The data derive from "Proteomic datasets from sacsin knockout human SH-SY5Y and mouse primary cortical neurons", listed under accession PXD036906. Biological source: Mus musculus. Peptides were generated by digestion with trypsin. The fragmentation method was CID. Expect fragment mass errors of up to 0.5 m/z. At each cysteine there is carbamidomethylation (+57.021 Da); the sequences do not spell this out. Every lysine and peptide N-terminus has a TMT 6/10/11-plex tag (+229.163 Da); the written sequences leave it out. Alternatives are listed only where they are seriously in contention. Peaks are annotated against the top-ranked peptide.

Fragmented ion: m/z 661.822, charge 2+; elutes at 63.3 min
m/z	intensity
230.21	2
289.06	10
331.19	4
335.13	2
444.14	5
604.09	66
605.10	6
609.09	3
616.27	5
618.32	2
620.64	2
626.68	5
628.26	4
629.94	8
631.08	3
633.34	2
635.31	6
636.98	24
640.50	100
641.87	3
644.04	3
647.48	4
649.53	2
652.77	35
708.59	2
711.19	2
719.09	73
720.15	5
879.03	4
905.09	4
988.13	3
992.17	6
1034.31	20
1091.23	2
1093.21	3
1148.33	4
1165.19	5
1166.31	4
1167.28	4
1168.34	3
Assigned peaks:
- 289.06: y3 +GGR
- 719.09: y6 +DWE
- 879.03: y7 +C
- 992.17: y8 +I
- 331.19: b1 +T
- 444.14: b2 +I
- 905.09: b5 +CDW
- 1034.31: b6 +E
- 1091.23: b7 +G
- 1148.33: b8 +G
- 604.09: y5 or b3
- 652.77: prec-H2O++
- 720.15: y6 M+1
First choice: TICDWEGGR [0.99]
Calculated monoisotopic mass: 1321.6288 Da; Cleavages seen: 7 of 8; From protein: Cytoplasmic FMR1-interacting protein 2 (Cyfip2, Q5SQX6); Residues: 516-524; Protein's organism: Mus musculus; Measured neutral mass: 1321.629 Da; Order taken from the database: D4-W5